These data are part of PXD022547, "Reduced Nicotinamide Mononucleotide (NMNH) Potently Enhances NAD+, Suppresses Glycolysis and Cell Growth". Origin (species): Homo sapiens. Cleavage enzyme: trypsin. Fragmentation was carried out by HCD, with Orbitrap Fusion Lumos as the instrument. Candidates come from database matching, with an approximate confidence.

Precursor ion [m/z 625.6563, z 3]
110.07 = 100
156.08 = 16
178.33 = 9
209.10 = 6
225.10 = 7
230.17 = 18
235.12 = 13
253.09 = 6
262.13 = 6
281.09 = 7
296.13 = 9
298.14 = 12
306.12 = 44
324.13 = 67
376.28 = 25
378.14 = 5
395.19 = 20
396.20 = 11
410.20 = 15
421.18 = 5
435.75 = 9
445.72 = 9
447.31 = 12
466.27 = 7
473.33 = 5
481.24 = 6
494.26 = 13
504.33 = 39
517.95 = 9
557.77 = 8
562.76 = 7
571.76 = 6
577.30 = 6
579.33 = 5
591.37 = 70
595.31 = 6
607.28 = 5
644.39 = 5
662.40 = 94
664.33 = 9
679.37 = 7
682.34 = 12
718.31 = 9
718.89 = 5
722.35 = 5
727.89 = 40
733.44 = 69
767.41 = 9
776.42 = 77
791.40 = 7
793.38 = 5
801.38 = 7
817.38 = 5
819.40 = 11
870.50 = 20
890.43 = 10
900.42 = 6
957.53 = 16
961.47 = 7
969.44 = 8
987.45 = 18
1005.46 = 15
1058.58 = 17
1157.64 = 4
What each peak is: 376.28 y_1+, 447.31 y_2+, 504.33 y_3+, 591.37 y_4+, 662.40 y_5+, 733.44 y_6+, 870.50 y_7+, 435.75 y_7++, 957.53 y_8+, 1058.58 y_9+, 1157.64 y_10+, 579.33 y_10++, 679.37 y_12++, 727.89 y_13++, 776.42 y_14++, 517.95 y_14+++, 324.13 b_3+, 421.18 b_4+, 718.31 b_7+, 817.38 b_8+, 1005.46 b_10+, 571.76 b_11++, 607.28 b_12++, 644.39 y_5-H2O+, 718.89 y_13-H2O++, 767.41 y_14-H2O++, 306.12 b_3-H2O+, 900.42 b_9-H2O+, 987.45 b_10-H2O+, 562.76 b_11-H2O++, 296.13 a_3+, 209.10 internal-HA, 225.10 internal-SH, 235.12 internal-HP, 253.09 internal-DH, 298.14 internal-PAE, 395.19 internal-PPAE, 494.26 internal-PPAEV, 595.31 internal-PPAEVT, 110.07 immonium H, 230.17 tag ion
Match: ADHPPAEVTSHAASGAK(tmt)
How sure: almost certain
Mods: a TMT 6/10/11-plex tag on K17 | Molecular formula: C77[13C]4H128N23[15N]O27 | Calculated mass: 1873.9485 Da | Precursor error: -0.8 ppm | Explained intensity: 83% | Cleavages seen: 13 of 16 | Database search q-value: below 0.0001 | Protein's organism: Homo sapiens | Observed mass: 1873.947 Da | Stretches of unproven order: A1-H3, A6-E7